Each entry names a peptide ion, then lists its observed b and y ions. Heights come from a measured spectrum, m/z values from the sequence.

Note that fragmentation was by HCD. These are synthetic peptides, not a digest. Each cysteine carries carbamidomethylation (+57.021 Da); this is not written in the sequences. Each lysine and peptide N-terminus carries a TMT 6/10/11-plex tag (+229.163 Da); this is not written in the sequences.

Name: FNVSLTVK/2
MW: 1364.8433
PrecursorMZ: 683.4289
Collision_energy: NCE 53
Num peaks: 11
376.276 58 y1
377.239 86 b1
475.344 18 y2
491.282 100 b2
576.392 9 y3
590.350 25 b3
677.382 25 b4
689.476 2 y4
776.508 2 y5
790.466 4 b5
891.514 1 b6

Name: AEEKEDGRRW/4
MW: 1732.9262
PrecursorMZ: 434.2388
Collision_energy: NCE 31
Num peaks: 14
287.664 84 y4++
301.207 2 b1
345.178 7 y5++
361.198 2 y2
392.554 2 y7+++
430.250 7 b2
435.568 2 y8+++
458.586 2 b8+++
458.779 7 b4++
510.619 3 b9+++
523.300 9 b5++
559.292 4 b3
580.814 100 b6++
687.375 1 b8++

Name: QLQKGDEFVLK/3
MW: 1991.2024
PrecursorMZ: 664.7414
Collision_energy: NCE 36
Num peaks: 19
120.081 7 imm(F)
358.229 38 b1
376.276 68 y1
471.313 20 b2
478.818 12 b4++
489.360 55 y2
564.843 100 b6++
588.428 26 y3
599.371 24 b3
629.364 44 b7++
697.426 18 y8++
702.898 55 b8++
735.497 25 y4
752.432 55 b9++
761.456 19 y9++
808.974 21 b10++
817.998 41 y10++
864.539 35 y5
1036.588 20 y7

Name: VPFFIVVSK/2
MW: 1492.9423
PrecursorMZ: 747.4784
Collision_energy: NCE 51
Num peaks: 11
329.239 100 b1
376.276 34 y1
426.291 10 b2
463.308 55 y2
562.376 30 y3
573.360 19 b3
661.445 16 y4
720.428 13 b4
774.529 4 y5
833.512 3 b5
921.597 2 y6

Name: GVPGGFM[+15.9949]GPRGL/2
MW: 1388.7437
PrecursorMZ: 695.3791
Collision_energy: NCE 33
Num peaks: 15
287.192 22 b1
386.260 100 b2
442.277 4 y4
499.299 5 y5
502.753 5 y10++
552.287 1 y11++
597.356 5 b5
601.321 9 b10++
629.832 3 b11++
744.424 9 b6
891.460 6 b7
907.445 1 y9
948.481 4 b8
1004.498 30 y10
1103.567 1 y11

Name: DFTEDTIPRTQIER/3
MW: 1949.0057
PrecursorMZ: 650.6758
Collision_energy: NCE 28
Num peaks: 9
175.119 19 y1
450.257 5 y7++
557.322 100 y9++
614.836 10 y10++
722.356 5 b4
803.415 5 y13++
837.383 33 b5
888.454 19 b13++
938.430 5 b6

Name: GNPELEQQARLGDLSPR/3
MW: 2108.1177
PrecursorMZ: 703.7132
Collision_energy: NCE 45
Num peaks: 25
175.119 51 y1
272.172 32 y2
287.192 32 b1
359.204 12 y3
401.235 100 b2
472.288 94 y4
498.287 8 b3
556.812 1 y10++
587.315 4 y5
620.841 5 y11++
627.330 82 b4
644.336 15 y6
676.860 3 b10++
685.363 3 y12++
740.414 29 b5
741.905 2 y13++
757.420 16 y7
761.912 1 b12++
806.426 1 y14++
819.426 26 b13++
854.952 3 y15++
869.457 21 b6
997.515 8 b7
1125.574 3 b8
1196.611 2 b9

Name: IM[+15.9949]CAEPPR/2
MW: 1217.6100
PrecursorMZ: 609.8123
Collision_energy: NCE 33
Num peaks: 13
175.119 16 y1
272.172 2 y2
343.254 14 b1
369.224 100 y3
490.290 3 b2
498.267 2 y4
569.304 4 y5
650.320 2 b3
721.357 4 b4
729.335 4 y6
850.400 37 b5
876.370 3 y7
947.453 1 b6

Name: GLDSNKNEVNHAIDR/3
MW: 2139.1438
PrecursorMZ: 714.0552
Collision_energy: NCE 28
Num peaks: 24
175.119 100 y1
287.192 11 b1
290.146 7 y2
400.276 11 b2
403.230 7 y3
474.267 11 y4
515.303 41 b3
537.321 7 b6++
594.343 11 b7++
602.335 4 b4
611.326 11 y5
658.864 26 b8++
716.378 4 b5
725.369 7 y6
765.420 41 b10++
813.431 26 y12++
824.437 15 y7
833.949 7 b11++
869.468 11 b12++
870.945 4 y13++
927.487 4 y14++
953.480 7 y8
983.523 37 b14++
1067.523 11 y9

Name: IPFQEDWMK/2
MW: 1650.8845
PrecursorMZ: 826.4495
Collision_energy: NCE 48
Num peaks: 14
343.254 100 b1
376.276 92 y1
440.307 6 b2
507.316 55 y2
587.375 7 b3
693.396 38 y3
715.434 2 b4
808.422 12 y4
844.477 2 b5
937.465 7 y5
959.504 5 b6
1065.524 2 y6
1212.592 2 y7
1309.645 2 y8

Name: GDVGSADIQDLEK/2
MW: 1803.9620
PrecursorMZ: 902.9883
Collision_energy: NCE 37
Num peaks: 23
287.192 12 b1
376.276 62 y1
402.219 100 b2
501.287 23 b3
505.318 25 y2
558.308 17 b4
618.402 56 y3
645.341 18 b5
716.378 12 b6
733.429 19 y4
831.405 79 b7
861.488 13 y5
944.489 13 b8
974.572 20 y6
1072.547 10 b9
1089.599 7 y7
1160.636 4 y8
1187.574 28 b10
1247.668 4 y9
1300.658 5 b11
1304.690 7 y10
1403.758 6 y11
1429.701 6 b12

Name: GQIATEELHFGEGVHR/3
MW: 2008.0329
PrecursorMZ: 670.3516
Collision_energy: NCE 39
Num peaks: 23
175.119 47 y1
287.192 9 b1
312.178 8 y2
411.246 2 y3
415.250 37 b2
468.268 28 y4
469.733 23 y8++
528.334 43 b3
597.310 6 y5
599.371 48 b4
604.827 10 b9++
654.332 80 y6
700.419 27 b5
741.360 6 y13++
771.393 3 b12++
799.904 5 b13++
801.400 100 y7
829.462 48 b6
938.459 36 y8
958.504 93 b7
1051.543 8 y9
1071.588 35 b8
1180.586 4 y10

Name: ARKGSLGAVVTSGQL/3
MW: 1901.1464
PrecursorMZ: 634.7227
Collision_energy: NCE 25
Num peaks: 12
132.102 29 y1
260.160 29 y2
317.182 14 y3
404.214 14 y4
505.262 14 y5
600.385 10 b8++
649.919 52 b9++
699.453 100 b10++
749.977 81 b11++
793.493 57 b12++
822.004 81 b13++
886.033 67 b14++

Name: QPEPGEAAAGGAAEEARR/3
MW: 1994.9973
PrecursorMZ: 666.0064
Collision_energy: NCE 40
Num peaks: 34
175.119 50 y1
201.632 11 y3++
266.154 9 y4++
330.675 1 y5++
358.229 100 b1
366.193 4 y6++
401.712 4 y7++
402.257 7 y3
430.223 6 y8++
455.282 4 b2
458.733 10 y9++
494.252 13 y10++
529.771 9 y11++
531.300 6 y4
565.289 18 y12++
584.324 100 b3
629.810 2 y13++
658.321 5 y14++
706.847 60 y15++
731.379 4 y6
738.398 23 b5
771.369 3 y16++
802.417 3 y7
819.895 35 y17++
859.438 3 y8
867.441 30 b6
911.450 3 b17++
916.460 11 y9
938.478 14 b7
987.497 7 y10
1009.515 5 b8
1058.534 4 y11
1129.571 2 y12
1412.688 2 y15